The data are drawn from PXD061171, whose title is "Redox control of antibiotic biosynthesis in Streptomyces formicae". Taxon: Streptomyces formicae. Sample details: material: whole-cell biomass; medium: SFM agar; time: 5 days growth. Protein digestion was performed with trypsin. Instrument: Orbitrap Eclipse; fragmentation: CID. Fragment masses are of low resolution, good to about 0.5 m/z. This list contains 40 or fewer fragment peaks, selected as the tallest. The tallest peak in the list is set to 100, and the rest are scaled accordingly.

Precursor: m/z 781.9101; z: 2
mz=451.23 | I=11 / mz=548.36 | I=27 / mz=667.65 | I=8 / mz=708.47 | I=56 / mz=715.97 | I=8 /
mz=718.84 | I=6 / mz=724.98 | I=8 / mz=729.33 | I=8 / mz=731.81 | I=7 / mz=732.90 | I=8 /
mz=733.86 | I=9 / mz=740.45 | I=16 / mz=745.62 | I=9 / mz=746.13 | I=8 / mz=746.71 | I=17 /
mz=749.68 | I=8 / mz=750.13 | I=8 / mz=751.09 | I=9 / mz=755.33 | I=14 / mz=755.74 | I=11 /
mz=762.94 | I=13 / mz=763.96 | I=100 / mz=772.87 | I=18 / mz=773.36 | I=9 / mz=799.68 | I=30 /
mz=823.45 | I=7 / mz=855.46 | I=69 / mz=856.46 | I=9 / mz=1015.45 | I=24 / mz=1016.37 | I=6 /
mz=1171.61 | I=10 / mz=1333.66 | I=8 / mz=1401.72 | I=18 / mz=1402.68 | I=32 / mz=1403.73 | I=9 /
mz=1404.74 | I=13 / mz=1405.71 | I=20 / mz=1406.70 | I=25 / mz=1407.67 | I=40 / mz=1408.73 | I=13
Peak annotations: 451.23: y1+ | 548.36: y2+ | 708.47: y3+ | 823.45: y4+ | 1171.61: y7+ | 740.45: b4+ | 855.46: b5+ | 1015.45: b6+ | 772.87: p-H2O++ | 856.46: b5+ iso1 | 1016.37: b6+ iso1
Plausible peptides: {"[+304.2071]-SGYQDC[+57.0215]PK[+304.2071]": "99%"}
Chemical formula: C55[13C]14H109N13[15N]4O21S; Calculated mass: 1561.8056 Da; Error: +0.0 ppm; Explained intensity: 35%; Bond coverage: 5 of 7; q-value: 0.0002; Protein's organism: Streptomyces formicae; Measured neutral mass: 1561.806 Da